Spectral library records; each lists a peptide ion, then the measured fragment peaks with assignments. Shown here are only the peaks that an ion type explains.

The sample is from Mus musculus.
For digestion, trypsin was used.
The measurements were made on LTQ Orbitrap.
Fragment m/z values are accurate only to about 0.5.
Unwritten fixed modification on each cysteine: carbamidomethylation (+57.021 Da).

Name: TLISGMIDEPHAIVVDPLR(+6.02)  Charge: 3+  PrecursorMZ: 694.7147
(877.97, 999)[y16(2+)] (834.45, 556)[y15(2+)] (562.20, 351)[y10(2+)] (740.49, 290)[y13(2+)]
(623.48, 253)[y17(3+)] (626.59, 238)[y11(2+)] (934.49, 233)[y17(2+)] (683.83, 225)[y12(2+)]
(806.01, 149)[y14(2+)] (215.17, 81)[b2] (391.37, 75)[y3] (831.35, 60)[b8]
(603.28, 54)[b6]
Probability correct: 99%